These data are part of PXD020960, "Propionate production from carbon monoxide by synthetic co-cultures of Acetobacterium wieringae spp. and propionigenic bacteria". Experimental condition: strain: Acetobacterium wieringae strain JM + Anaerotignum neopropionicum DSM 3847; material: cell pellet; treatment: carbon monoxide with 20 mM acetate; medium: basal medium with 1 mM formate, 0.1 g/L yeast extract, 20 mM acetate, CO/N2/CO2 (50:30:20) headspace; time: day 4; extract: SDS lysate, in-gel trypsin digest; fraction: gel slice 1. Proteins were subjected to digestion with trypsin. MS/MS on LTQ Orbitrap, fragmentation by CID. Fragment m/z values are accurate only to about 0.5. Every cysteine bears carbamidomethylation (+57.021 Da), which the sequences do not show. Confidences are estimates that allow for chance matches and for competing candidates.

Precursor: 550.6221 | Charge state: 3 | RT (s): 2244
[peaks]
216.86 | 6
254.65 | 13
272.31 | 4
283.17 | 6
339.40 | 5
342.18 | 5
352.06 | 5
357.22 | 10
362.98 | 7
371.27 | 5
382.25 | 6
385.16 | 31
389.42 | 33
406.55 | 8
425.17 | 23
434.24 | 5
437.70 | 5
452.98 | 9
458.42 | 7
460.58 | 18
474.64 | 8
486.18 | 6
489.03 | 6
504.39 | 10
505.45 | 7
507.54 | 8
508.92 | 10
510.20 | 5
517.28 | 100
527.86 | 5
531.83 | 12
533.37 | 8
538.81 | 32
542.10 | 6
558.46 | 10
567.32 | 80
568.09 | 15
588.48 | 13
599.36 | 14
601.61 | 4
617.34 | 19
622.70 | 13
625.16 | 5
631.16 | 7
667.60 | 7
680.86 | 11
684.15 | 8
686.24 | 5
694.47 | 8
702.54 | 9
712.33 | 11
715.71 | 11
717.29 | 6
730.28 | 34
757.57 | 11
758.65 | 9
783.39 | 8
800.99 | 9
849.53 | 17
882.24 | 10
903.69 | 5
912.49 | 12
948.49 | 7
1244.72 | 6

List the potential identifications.
TTLTEALAFNAGAVDR (confidence 99%)

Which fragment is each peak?
272.31 (y2-18); 371.27 (y3-18); 389.42 (y3); 425.17 (y8^2); 460.58 (y4 or y9^2); 517.28 (y5); 531.83 (b10^2); 558.46 (b11-18^2); 567.32 (b11^2); 588.48 (y6); 599.36 (b6-18); 617.34 (b6 or y12^2); 622.70 (b13-18^2); 680.86 (b14^2); 702.54 (y7); 712.33 (b7-18); 715.71 (y14-18^2); 730.28 (b7); 849.53 (y8); 948.49 (b9); 1244.72 (b13-17)

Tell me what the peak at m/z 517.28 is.
The annotation at m/z 517.28 is y5, which stands for the last 5 residues (GAVDR), charge 1+.

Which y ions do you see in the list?
y3, y5, y6, y7 and y8.

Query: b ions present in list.
b7, b9, b10, b11 and b14.